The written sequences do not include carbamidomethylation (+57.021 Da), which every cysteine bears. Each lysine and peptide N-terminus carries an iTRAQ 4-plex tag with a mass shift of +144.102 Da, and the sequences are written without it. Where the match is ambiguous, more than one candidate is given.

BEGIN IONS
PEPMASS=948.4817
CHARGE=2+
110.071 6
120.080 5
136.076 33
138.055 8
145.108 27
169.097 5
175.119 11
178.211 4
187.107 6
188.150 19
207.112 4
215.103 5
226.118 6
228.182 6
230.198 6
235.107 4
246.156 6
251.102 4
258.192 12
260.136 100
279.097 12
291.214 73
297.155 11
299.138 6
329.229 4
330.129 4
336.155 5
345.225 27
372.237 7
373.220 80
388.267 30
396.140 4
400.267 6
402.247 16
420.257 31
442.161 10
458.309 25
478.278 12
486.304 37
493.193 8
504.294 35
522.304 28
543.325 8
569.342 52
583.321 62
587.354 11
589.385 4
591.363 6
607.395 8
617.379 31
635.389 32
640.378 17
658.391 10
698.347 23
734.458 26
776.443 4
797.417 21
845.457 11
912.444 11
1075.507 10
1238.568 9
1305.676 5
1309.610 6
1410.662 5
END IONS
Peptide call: DLLTAYYDVDYEK
Reliability: high, 99%
Close rivals: none
Modifications: only the fixed ones
Calculated monoisotopic mass: 1894.9444 Da
Intensity explained: 67%
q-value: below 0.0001
From protein: Protein disulfide-isomerase A3 (Pdia3, P27773)
Organism: Mus musculus
Residues the ladder does not order: none
Peak identities:
  136.076 imm(Y)
  145.108 intact tag
  187.107 internal DV-CO
  207.112 internal AY-CO
  215.103 internal DV
  235.107 internal AY
  251.102 internal YD-CO
  260.136 b1
  279.097 internal YD
  291.214 y1
  330.129 internal DVD
  336.155 internal TAY
  345.225 a2
  373.220 b2
  402.247 y2-H2O
  420.257 y2
  442.161 internal YYD
  458.309 a3
  486.304 b3
  493.193 internal YDVD
  569.342 b4-H2O
  583.321 y3
  587.354 b4
  640.378 b5-H2O
  658.391 b5
  698.347 y4
  797.417 y5
  912.444 y6
  1075.507 y7
  1238.568 y8
  1309.610 y9
  1410.662 y10

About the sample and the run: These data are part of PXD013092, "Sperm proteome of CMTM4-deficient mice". This sample is of Mus musculus origin. Sample details: material: sperm; itraq mix: Cmtm4 knockout and wild type. Digest: trypsin. What were the spectra measured on? Q Exactive.